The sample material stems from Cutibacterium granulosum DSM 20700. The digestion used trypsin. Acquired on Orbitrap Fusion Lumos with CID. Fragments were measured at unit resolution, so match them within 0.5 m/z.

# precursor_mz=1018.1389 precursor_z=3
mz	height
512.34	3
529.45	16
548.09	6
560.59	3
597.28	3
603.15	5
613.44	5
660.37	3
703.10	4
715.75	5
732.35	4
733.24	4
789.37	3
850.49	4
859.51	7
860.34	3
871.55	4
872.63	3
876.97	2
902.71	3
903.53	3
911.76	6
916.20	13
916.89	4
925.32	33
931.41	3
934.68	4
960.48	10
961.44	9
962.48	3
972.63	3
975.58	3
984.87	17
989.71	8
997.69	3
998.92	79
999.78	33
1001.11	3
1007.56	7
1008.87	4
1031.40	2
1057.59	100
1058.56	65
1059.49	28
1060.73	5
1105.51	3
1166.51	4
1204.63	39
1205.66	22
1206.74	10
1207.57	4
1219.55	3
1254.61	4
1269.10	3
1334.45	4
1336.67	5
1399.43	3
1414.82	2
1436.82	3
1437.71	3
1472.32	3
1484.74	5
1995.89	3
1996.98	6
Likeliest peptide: GGLFHTSGHLPYYADTMFPPMLADEER, probability 90%
Calculated mass: 3051.3895 Da
Precursor error: +1.8 ppm
Explained intensity: 63%
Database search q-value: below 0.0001
Organism: Cutibacterium granulosum
Measured neutral mass: 3051.395 Da
Peak labels: 1057.59 [y9]; 998.92 [b18++]; 1058.56 [y9 iso1]; 1204.63 [y10]; 925.32 [b17++]; 1205.66 [y10 iso1]; 529.45 [y9++]; 916.20 [b17-H2O++]; 960.48 [y8]; 1007.56 [b10]; 859.51 [b16++]; 613.44 [b6]; 850.49 [b16-H2O++]; 732.35 [y6]; 1436.82 [y12]; 512.34 [b5]; 1437.71 [y12 iso1]; 1995.89 [b18]